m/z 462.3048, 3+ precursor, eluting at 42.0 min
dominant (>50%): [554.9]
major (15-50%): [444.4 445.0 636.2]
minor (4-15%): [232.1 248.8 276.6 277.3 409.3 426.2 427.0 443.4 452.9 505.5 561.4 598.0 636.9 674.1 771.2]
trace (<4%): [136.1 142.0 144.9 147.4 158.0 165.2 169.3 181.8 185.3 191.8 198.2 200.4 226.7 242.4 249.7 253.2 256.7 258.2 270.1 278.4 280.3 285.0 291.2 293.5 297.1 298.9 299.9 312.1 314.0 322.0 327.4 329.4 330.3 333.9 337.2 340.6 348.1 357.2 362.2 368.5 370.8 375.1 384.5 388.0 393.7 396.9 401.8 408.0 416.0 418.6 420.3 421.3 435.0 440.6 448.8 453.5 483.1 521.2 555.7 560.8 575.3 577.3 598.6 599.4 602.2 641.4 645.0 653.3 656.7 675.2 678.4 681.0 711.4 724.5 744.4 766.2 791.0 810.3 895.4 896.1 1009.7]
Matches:
- IYVNALLPLIKK (99%)
Share of listed intensity explained: 33% | Source protein: Phosphoribosylformylglycinamidine cyclo-ligase (purM, A0A2T5IIF6) | Neutral mass: 1383.893 Da | Order not fixed by the main ion series: N4-A5, P8-K12
Labelled peaks: 598.6 y(5) | 1009.7 y(9) | 505.5 y(9) 2+ | 554.9 y(10) 2+ | 636.2 y(11) 2+ | 277.3 b(2) | 561.4 b(5) | 136.1 immonium Y

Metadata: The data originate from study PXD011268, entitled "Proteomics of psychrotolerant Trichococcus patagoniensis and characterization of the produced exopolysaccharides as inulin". The sample under study is from Trichococcus patagoniensis. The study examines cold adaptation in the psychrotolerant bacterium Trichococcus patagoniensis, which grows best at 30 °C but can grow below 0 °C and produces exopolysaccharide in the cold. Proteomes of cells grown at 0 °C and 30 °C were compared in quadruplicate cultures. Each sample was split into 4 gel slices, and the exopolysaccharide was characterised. The proteins were cleaved with trypsin. MS/MS on LTQ Orbitrap, fragmentation by CID. Fragment tolerance: 0.5 m/z.